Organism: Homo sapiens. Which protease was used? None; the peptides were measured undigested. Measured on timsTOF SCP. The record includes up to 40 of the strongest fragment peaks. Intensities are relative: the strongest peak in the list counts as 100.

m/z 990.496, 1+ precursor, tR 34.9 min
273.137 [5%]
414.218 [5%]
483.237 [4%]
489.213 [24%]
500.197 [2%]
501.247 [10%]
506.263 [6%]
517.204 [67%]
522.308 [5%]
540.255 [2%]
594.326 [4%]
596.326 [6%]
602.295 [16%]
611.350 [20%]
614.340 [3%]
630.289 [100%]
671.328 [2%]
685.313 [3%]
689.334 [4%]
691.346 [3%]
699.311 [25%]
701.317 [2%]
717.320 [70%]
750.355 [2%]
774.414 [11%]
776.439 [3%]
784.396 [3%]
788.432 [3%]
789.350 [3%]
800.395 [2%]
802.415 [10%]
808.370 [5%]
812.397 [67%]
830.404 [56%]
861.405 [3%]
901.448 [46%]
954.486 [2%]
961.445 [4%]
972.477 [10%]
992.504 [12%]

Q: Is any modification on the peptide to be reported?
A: Negative.

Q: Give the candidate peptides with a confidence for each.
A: SEYHISIAA (near certain)

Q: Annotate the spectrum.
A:
| m/z | ion |
|---|---|
| 414.22 | int(YHI) |
| 489.21 | a(4) |
| 501.25 | int(YHIS) |
| 517.20 | b(4) |
| 602.30 | a(5) |
| 611.35 | y(6) |
| 630.29 | b(5) |
| 689.33 | a(6) |
| 699.31 | b(6)-H2O |
| 717.32 | b(6) |
| 774.41 | y(7) |
| 802.42 | a(7) |
| 812.40 | b(7)-H2O |
| 830.40 | b(7) |
| 901.45 | b(8) |
| 972.48 | prec-H2O |

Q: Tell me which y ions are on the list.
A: y6 and y7.